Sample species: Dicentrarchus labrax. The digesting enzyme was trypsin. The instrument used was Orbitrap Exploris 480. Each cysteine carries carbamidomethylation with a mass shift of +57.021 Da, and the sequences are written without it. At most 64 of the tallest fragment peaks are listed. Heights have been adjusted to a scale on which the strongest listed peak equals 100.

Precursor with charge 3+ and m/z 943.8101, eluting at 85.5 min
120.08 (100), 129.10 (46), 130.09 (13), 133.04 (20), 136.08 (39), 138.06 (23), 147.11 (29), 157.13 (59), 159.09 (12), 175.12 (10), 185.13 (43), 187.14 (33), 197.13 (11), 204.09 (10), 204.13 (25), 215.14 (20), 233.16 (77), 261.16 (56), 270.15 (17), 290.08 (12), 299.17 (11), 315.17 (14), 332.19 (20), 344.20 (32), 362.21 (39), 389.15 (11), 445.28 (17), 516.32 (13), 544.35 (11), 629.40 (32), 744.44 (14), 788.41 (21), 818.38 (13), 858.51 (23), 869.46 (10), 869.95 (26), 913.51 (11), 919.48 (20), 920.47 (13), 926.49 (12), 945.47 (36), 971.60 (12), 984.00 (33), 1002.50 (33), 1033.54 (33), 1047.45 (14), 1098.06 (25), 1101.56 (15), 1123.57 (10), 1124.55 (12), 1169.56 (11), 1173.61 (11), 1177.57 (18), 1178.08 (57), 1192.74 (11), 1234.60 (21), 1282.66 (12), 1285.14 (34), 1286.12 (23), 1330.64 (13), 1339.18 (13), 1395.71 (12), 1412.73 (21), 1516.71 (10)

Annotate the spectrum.
120.08: imm(F); 129.10: y1-H2O+; 130.09: y1-NH3+; 133.04: imm(C(cam)); 136.08: imm(Y); 147.11: y1+; 157.13: internal LA-CO; 185.13: internal LA; 187.14: internal LT-CO; 197.13: internal LT-H2O; 204.13: y2+; 215.14: internal LT; 233.16: a2+; 261.16: b2+; 270.15: internal APT; 290.08: internal CE; 299.17: internal LQG; 315.17: y3-NH3+; 332.19: y3+; 344.20: b3-H2O+; 362.21: b3+; 445.28: y4+; 516.32: y5+; 629.40: y6+; 744.44: y7+; 788.41: y15++; 869.95: y16++; 919.48: y17++; 984.00: y18++; 1033.54: y19++; 1098.06: y20++; 1169.56: y21-NH3++; 1178.08: y21++; 1234.60: y22++; 1285.14: y23++

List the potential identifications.
FLTLCEVEVYGYRAPTGEN(deam)LALQGK
Conf.: near certain
Other possibilities: none close

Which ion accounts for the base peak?
That peak, m/z 120.08, is imm(F): the immonium ion of phenylalanine.

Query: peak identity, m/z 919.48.
m/z 919.48 is identified as y17++, representing the last 17 residues (VYGYRAPTGENLALQGK), charge 2+.